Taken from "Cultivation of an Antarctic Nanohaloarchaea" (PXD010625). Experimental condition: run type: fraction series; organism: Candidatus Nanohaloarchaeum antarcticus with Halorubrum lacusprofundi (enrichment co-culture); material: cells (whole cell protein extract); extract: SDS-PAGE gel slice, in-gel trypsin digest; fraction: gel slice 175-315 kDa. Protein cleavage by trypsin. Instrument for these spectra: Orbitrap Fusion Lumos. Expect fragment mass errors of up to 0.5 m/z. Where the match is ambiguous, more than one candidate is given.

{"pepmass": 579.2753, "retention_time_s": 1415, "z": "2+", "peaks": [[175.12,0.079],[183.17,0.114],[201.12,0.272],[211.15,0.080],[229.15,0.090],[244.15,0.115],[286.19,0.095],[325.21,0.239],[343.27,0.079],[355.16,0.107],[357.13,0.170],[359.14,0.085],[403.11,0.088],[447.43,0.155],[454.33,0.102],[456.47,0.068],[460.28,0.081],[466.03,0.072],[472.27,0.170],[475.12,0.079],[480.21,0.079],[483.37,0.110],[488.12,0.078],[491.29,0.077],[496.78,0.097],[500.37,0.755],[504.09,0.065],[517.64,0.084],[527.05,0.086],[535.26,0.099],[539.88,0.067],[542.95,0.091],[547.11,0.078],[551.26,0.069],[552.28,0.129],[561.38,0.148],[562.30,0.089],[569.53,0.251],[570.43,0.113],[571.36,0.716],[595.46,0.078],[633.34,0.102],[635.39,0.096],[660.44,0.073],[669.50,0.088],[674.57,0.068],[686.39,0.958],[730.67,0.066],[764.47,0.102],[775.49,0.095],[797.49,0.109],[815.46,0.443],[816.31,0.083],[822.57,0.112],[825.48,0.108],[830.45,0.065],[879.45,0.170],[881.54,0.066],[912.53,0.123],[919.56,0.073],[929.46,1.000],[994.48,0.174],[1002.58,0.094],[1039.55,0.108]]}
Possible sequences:
  EVNEDAPIDR, probability 99%
Mods: none | Formula: C47H76N14O20 | Monoisotopic mass: 1156.5360 Da | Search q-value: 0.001 | Observed mass: 1156.536 Da | Order not shown by the fragments: E1-V2, P7-D9
Assignments:
929.46  y8
686.39  y6
500.37  y4
571.36  y5
815.46  y7
201.12  a2
325.21  b3-H2O
472.27  b4
454.33  b4-H2O
286.19  y5++
229.15  b2
816.31  y7 isotope
211.15  b2-H2O
343.27  b3
175.12  y1